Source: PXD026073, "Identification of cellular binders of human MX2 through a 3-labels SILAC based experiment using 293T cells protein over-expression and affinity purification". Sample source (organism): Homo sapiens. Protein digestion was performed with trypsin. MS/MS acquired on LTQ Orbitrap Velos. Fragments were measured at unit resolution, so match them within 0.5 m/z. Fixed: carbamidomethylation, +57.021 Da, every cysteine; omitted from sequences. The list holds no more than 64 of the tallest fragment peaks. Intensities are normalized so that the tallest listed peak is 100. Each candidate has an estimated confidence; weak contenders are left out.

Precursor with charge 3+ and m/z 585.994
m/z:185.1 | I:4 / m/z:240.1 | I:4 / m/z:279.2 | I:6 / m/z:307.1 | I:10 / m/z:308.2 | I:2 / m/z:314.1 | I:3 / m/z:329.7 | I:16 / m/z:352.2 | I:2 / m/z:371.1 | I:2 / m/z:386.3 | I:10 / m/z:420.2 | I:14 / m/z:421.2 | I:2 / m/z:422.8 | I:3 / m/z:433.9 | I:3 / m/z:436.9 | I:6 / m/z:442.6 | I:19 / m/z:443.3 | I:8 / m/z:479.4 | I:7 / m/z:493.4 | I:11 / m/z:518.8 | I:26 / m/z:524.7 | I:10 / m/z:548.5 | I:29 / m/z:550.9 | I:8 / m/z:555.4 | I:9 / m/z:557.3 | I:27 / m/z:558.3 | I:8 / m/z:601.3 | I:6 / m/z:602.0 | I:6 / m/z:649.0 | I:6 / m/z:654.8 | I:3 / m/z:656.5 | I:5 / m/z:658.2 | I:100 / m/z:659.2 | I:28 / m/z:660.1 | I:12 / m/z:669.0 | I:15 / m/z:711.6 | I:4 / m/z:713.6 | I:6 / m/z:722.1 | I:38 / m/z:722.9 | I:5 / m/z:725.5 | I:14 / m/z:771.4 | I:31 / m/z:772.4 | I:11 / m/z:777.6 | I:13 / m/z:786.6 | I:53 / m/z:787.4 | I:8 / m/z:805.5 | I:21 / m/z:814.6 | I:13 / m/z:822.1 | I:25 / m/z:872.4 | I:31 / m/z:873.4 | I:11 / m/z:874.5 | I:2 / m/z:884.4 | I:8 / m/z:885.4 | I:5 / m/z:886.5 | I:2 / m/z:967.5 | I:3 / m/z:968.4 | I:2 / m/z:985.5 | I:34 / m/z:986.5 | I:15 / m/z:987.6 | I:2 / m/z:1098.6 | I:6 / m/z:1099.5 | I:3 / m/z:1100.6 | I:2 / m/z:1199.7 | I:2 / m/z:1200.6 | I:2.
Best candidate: LAEKLTSELITHICK
P(correct): 99%
Alternatives: n/a
PTMs: only the fixed ones
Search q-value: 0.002
Peptide ends: one end was not made by the enzyme
Fragment annotation:
185.1 → b2
279.2 → y4++
307.1 → y2
314.1 → b3
329.7 → y5++
386.3 → y6++
420.2 → y3
421.2 → y3 isotope
436.9 → b8++
442.6 → y7++
493.4 → b9++
524.7 → y13+++
548.5 → y14+++
550.9 → y9++
555.4 → b5
557.3 → y4
558.3 → y4 isotope
601.3 → y10++
649.0 → y11-H2O++
658.2 → y5 or y11++
669.0 → b12++
722.1 → y12++
725.5 → b13++
771.4 → y6
772.4 → y6 isotope
777.6 → y13-H2O++
786.6 → y13++
805.5 → b14++
822.1 → y14++
872.4 → b8
873.4 → b8 isotope
884.4 → y7
885.4 → y7 isotope
967.5 → b9-H2O
985.5 → b9
986.5 → b9 isotope
1098.6 → b10
1099.5 → b10 isotope
1199.7 → b11
1200.6 → b11 isotope